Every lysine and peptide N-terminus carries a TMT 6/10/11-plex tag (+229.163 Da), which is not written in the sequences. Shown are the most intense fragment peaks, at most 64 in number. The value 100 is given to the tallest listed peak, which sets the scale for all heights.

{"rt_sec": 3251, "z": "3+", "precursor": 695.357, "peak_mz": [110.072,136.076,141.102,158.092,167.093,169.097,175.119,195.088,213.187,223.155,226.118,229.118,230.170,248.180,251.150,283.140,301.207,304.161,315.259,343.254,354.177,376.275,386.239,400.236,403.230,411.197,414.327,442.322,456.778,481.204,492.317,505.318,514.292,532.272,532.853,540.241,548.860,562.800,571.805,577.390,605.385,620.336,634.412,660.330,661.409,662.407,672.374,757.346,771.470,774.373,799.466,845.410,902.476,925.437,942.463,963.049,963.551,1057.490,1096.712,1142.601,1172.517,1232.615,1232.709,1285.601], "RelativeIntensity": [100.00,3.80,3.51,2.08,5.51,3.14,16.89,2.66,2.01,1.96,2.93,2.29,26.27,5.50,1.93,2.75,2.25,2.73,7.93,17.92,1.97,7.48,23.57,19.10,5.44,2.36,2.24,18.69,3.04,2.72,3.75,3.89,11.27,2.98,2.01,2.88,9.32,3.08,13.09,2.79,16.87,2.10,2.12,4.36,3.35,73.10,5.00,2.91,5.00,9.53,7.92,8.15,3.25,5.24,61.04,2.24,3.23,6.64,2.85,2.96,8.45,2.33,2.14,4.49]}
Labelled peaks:
175.12 y1
304.16 y2
403.23 y3
532.27 y4
660.33 y5
774.37 y6
845.41 y7
942.46 y8
1057.49 y9
1172.52 y10
1285.60 y11
343.25 b1
442.32 b2
605.39 b3
662.41 b4
799.47 b5
400.24 b5(2+)
456.78 b6(2+)
514.29 b7(2+)
1142.60 b8
571.81 b8(2+)
620.34 b9(2+)
158.09 y1-17
757.35 y6-17
925.44 y8-17
562.80 b8-18(2+)
315.26 a1
414.33 a2
577.39 a3
634.41 a4
771.47 a5
141.10 int. PA-28
167.09 int. GH-28
169.10 int. PA
195.09 int. GH
223.16 int. HL-28
229.12 int. LD
251.15 int. HL
283.14 int. PAN
411.20 int. PANQ
481.20 int. HLDD
540.24 int. PANQE
110.07 immonium H
136.08 immonium Y
230.17 whole tag
Assignment: IVYGHLDDPANQEVER (prob. 0.99)
Modifications: only the fixed ones
Intensity explained: 85%
Taxon: Equus caballus
Precursor neutral mass: 2083.049 Da
Residues the ladder does not order: none

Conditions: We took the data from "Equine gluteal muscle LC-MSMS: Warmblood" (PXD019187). Taxon: Equus caballus. Experimental condition: strain: Warmblood; material: gluteus medius muscle; mixed groups: myofibrillar myopathy and control horses in one TMT10 set; extract: RIPA buffer protein extract, tryptic peptides. The protease used was trypsin. Acquisition was done on Q Exactive HF.